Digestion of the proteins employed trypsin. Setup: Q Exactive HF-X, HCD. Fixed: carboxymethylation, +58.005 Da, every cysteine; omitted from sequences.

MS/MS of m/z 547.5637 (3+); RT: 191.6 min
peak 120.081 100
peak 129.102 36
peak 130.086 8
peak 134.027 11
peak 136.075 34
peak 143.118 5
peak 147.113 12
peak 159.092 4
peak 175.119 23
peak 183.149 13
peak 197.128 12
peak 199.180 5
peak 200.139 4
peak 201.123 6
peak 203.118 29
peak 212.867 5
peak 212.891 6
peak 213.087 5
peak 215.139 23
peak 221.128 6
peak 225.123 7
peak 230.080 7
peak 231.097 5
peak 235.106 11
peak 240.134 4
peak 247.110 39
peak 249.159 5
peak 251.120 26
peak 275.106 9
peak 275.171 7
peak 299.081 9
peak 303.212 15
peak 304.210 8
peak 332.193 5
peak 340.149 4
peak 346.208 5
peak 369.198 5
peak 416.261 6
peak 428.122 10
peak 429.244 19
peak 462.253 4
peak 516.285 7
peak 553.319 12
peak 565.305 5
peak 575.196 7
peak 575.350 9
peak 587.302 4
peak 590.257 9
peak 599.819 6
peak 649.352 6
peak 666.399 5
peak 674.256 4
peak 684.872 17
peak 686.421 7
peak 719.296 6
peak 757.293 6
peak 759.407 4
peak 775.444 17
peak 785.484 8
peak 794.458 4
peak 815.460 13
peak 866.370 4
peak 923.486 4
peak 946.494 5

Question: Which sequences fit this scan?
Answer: CHEFVTFECPGAGK 99%

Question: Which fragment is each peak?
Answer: {"y1": 147.11, "y3": 275.17, "y4": 332.19, "y5": 429.24, "y6": 590.26, "y7": 719.30, "y8": 866.37, "b2": 299.08, "b3": 428.12, "b4": 575.20, "b5": 674.26, "y1-H2O": 129.10, "y1-NH3": 130.09, "b6-H2O": 757.29, "a1": 134.03, "Imm-F": 120.08}

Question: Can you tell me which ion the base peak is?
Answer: Identity of m/z 120.081: Imm-F - the immonium ion of phenylalanine.

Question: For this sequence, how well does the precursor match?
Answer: Expected m/z 547.5622; deviation +2.8 ppm.